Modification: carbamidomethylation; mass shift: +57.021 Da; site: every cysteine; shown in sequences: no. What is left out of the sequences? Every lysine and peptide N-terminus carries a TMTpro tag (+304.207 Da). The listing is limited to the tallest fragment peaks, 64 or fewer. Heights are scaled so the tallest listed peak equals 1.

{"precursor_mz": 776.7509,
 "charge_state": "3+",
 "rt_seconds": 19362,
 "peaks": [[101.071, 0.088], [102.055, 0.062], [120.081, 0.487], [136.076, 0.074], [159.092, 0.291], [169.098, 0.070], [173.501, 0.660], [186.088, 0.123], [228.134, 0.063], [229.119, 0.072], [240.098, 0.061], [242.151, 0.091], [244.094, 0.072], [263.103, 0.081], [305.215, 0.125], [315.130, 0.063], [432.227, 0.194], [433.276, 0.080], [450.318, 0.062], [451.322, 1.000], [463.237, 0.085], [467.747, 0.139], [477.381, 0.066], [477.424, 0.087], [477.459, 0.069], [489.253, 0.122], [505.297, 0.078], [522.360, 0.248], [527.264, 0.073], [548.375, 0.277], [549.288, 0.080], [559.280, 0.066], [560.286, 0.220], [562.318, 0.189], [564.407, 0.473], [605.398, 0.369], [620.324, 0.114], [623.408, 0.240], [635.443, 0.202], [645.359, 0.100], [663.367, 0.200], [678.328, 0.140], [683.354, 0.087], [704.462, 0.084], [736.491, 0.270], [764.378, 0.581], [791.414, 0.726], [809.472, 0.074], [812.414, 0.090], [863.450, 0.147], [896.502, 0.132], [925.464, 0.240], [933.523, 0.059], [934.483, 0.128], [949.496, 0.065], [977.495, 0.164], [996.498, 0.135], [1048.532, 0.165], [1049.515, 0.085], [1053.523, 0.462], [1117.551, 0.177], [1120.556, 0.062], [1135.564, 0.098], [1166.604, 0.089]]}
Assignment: EDELWASFLNDVGPK [confident]
Modified residues: only the fixed ones | Calculated monoisotopic mass: 2327.2295 Da | Error: +0.6 ppm | Matched intensity: 37% | Backbone bonds with an ion: 10 of 14 | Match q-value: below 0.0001 | Source protein: Craniofacial development protein 1 (Cfdp1, O88271) | Position in protein: 106-120 | Precursor neutral mass: 2327.231 Da
Assignments: y1 451.322 | b4 791.414 | imm. F 120.081 | y3 605.398 | imm. W 159.092 | y2 548.375 | b7-H2O 1117.551 | b6 1048.532 | b5 977.495 | b3 678.328 | intact tag 305.215 | b7 1135.564 | y4 704.462 | b2 549.288 | a5 949.496 | imm. E 102.055

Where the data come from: The sample is from Mus musculus. Protein digestion was performed with trypsin. How were the spectra acquired? On Orbitrap Fusion, using HCD.